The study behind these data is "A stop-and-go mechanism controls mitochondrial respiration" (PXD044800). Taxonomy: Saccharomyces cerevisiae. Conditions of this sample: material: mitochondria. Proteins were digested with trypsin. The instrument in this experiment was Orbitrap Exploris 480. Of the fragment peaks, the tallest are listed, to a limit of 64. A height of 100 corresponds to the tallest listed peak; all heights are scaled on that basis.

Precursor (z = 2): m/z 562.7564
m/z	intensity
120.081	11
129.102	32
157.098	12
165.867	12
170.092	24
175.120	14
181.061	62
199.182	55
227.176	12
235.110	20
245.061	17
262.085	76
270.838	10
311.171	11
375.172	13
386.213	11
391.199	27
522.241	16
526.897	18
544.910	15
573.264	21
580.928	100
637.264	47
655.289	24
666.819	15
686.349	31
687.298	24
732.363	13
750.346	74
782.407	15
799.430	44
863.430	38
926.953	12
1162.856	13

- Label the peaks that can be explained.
  y(1)-H2O at 129.102 | b(2)-NH3 at 245.061 | b(2) at 262.085 | b(3)-CH4SO at 311.171 | b(3) at 375.172 | y(4) at 522.241 | y(5)-CH4SO at 573.264 | y(5) at 637.264 | y(6)-CH4SO at 686.349 | y(6) at 750.346 | y(7)-CH4SO at 799.430 | y(7) at 863.430

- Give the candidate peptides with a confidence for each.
  * NM(ox)LLDM(ox)NNK: very high

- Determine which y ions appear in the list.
  y4, y5, y6 and y7.

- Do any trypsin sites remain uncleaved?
  None were missed.

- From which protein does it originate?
  Small ribosomal subunit protein uS3m (VAR1, P02381), residues 40 to 48.

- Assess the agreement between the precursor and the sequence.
  From the calculated m/z, 562.7574, an error of -1.7 ppm follows.